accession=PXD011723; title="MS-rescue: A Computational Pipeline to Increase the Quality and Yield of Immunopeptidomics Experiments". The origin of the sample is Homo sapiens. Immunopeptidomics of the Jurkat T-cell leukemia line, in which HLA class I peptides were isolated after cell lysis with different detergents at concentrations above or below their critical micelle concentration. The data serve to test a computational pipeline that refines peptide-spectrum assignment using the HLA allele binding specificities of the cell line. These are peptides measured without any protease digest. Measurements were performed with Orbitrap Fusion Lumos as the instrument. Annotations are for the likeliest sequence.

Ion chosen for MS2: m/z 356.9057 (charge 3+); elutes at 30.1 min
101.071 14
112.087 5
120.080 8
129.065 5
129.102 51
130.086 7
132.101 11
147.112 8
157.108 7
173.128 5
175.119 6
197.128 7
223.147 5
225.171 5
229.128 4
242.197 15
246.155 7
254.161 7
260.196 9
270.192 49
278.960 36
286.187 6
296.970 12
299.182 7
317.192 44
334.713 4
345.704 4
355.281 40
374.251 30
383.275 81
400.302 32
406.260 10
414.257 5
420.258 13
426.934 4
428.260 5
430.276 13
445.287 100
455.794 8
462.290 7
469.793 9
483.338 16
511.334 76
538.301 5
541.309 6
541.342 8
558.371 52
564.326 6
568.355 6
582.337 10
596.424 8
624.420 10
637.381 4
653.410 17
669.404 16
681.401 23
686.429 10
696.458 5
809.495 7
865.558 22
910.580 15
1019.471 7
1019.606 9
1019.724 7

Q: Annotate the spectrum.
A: 147.112 y1, 374.251 y3, 445.287 y4, 223.147 y4(2+), 558.371 y5, 686.429 y6, 270.192 b2, 383.275 b3, 511.334 b4, 624.420 b5, 129.102 y1-H2O, 130.086 y1-NH3, 286.187 y2-NH3, 428.260 y4-NH3, 541.342 y5-NH3, 669.404 y6-NH3, 242.197 a2, 355.281 a3, 483.338 a4, 596.424 a5, 299.182 internal AAR, 101.071 imm(Q), 112.087 imm(R-NH3)

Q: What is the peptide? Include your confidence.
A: RLIQIAARK 0.99

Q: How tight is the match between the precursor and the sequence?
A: Calculation gives m/z 356.9049, hence an error of +2.4 ppm.

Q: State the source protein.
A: Heterogeneous nuclear ribonucleoprotein U-like protein 1 (HNRNPUL1, Q9BUJ2), residues 490 to 498.

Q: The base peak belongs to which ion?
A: The ion y4 accounts for m/z 445.287: the last 4 residues (AARK), charge 1+.

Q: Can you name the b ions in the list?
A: b2, b3, b4 and b5.